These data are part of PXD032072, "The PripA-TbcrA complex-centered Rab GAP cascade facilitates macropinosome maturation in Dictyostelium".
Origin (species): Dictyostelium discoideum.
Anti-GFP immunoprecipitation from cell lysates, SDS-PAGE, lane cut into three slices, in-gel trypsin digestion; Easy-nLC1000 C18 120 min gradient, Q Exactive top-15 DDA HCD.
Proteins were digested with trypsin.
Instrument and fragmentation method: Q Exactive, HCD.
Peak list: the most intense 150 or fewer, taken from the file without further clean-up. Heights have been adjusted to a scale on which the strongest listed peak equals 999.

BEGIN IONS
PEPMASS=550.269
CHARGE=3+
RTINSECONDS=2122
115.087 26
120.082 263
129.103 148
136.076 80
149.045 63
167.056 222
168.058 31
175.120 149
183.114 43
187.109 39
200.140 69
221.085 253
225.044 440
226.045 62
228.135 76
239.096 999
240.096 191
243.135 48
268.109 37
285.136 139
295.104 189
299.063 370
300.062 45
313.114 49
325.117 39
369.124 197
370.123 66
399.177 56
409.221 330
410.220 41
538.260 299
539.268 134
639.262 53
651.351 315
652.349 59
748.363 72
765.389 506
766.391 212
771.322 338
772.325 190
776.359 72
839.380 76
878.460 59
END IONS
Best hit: FHNNGSNINLESFR (99%)
Modified residues: none; Intensity explained: 48%; Cleavages seen: 8 of 13; Protein match: PH domain-containing protein DDB_G0275795 (DDB_G0275795, Q1ZXL0); Order taken from the database: F1-H2, N4-N7, S12-F13
Matched peaks: F immonium = 120.082, y(1) = 175.120, int NI-28 = 200.140, int NI = 228.135, int LE = 243.135, b(2) = 285.136, b(3) = 399.177, y(3) = 409.221, y(3) iso1 = 410.220, y(4) = 538.260, y(4) iso1 = 539.268, b(6)-18 = 639.262, y(5) = 651.351, y(5) iso1 = 652.349, y(6)-17 = 748.363, y(6) = 765.389, y(6) iso1 = 766.391, b(7) = 771.322, b(7) iso1 = 772.325, y(7) = 878.460